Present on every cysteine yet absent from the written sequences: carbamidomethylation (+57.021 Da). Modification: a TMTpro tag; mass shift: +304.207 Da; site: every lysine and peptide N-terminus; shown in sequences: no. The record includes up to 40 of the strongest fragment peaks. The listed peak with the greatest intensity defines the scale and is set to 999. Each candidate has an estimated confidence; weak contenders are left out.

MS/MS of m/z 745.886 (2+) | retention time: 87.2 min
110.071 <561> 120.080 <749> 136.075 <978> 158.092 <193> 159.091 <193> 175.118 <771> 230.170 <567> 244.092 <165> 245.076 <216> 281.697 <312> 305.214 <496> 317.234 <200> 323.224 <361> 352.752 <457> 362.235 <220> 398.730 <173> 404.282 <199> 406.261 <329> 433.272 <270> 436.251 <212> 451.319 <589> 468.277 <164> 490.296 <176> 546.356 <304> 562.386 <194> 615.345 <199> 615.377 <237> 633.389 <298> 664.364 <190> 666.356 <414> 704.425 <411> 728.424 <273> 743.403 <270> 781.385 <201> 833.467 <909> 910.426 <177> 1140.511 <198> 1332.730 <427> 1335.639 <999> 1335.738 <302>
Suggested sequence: MEVYNEFVR
Confidence in the match: fairly confident
Runners-up: none found
Molecular formula: C61[13C]7H104N14[15N]2O19S
Theoretical neutral mass: 1489.7560 Da
Share of listed intensity explained: 25%
From protein: Probable ATP-dependent RNA helicase DDX10 (Ddx10, Q80Y44)
Protein positions: 355-363
Annotation:
| m/z | ion |
|---|---|
| 136.075 | imm. Y |
| 175.118 | y1 |
| 120.080 | imm. F |
| 305.214 | cleaved tag |
| 436.251 | b1 |
| 158.092 | y1-NH3 |
| 664.364 | b3 |

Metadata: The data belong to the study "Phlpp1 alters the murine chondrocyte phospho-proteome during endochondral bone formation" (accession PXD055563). This one is from Mus musculus. Recorded for this sample: material: chondrocytes; extract: total protein (unenriched); fraction: 02. Cleavage enzyme: trypsin. Instrument used: Orbitrap Fusion Lumos.